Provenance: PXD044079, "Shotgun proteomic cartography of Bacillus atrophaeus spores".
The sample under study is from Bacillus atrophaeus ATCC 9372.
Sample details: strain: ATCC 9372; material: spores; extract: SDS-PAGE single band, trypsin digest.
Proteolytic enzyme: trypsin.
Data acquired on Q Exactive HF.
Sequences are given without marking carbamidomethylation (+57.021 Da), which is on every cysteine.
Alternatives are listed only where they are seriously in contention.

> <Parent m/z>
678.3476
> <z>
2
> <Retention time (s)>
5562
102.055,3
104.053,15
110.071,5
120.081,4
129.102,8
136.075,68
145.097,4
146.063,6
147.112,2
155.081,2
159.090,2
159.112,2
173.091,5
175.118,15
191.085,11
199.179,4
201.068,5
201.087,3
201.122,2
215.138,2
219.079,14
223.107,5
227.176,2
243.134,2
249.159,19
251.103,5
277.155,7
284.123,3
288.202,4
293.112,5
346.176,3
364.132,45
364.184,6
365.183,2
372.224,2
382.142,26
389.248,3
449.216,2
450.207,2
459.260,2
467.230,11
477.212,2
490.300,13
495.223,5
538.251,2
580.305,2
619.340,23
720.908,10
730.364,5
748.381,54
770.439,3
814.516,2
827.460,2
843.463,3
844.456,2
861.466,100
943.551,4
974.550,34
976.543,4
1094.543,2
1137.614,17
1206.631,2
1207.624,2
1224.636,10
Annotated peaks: 102.06 -> Imm-E; 104.05 -> Imm-M; 136.08 -> Imm-Y; 175.12 -> y1; 191.09 -> a2; 199.18 -> int. IL-CO; 201.07 -> b2-H2O; 215.14 -> int. TL; 219.08 -> b2; 223.11 -> int. SY-CO; 227.18 -> int. IL; 243.13 -> int. LE; 249.16 -> int. YI-CO; 251.10 -> int. SY; 277.16 -> int. YI; 288.20 -> y2; 346.18 -> int. SYI-H2O; 364.13 -> b3-H2O; 364.18 -> int. SYI; 372.22 -> y3-NH3; 382.14 -> b3; 389.25 -> y3; 467.23 -> a4; 477.21 -> b4-H2O; 490.30 -> y4; 495.22 -> b4; 619.34 -> y5; 730.36 -> y6-H2O; 748.38 -> y6; 861.47 -> y7; 974.55 -> y8; 1137.61 -> y9; 1206.63 -> y10-H2O; 1207.62 -> y10-NH3; 1224.64 -> y10
ID: MSYILEETTLR [firm]
Calculated mass: 1354.6803 Da
Intensity explained: 85%
Backbone bonds with an ion: 10 of 10
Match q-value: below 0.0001
Protein match: Epimerase (BATR1942_07235, A0ABN3ZCH7)
Taxon: Bacillus atrophaeus
Precursor neutral mass: 1354.681 Da